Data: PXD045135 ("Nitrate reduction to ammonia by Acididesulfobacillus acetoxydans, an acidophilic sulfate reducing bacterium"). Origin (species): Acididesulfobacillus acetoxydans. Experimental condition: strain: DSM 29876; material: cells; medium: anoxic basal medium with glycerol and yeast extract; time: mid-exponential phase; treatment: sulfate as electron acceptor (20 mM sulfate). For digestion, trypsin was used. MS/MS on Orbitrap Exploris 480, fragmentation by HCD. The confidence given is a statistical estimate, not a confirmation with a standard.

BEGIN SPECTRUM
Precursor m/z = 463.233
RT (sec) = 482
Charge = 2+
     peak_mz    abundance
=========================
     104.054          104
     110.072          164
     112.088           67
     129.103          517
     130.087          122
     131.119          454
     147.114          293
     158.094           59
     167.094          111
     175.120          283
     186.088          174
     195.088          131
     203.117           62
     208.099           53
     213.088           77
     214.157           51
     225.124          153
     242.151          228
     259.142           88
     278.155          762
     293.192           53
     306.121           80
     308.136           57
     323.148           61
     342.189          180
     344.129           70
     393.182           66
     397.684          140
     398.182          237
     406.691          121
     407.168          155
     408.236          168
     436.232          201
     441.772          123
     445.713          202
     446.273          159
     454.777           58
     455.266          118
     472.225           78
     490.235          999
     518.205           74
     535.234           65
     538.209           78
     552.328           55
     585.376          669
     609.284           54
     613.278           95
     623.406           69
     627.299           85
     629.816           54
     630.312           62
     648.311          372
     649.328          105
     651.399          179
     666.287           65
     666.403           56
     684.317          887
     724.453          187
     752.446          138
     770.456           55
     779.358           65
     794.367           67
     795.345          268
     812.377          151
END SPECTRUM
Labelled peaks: 104.05 is imm. M | 110.07 is imm. H | 129.10 is y1-H2O | 130.09 is y1-NH3 | 147.11 is y1 | 158.09 is QG-CO internal | 167.09 is GH-CO internal | 186.09 is QG internal | 195.09 is GH internal | 213.09 is PD internal | 214.16 is a2 | 225.12 is b2-NH3 | 242.15 is b2 | 278.16 is y2 | 323.15 is QGH internal | 344.13 is PDM internal | 393.18 is y3 | 397.68 is y7-H2O++ | 398.18 is y7-NH3++ | 406.69 is y7++ | 407.17 is GHPD internal | 408.24 is a4 | 436.23 is b4 | 472.23 is y4-H2O | 490.24 is y4 | 609.28 is y5-H2O | 627.30 is y5 | 648.31 is b6 | 684.32 is y6 | 779.36 is b7 | 794.37 is y7-H2O | 795.35 is y7-NH3 | 812.38 is y7
Possible identities:
1) LQGHPDMK (confidence 99%)
Modifications: none
Formula: C39H64N12O12S
Theoretical neutral mass: 924.4487 Da
Matched intensity: 64%
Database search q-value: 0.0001
Measured neutral mass: 924.451 Da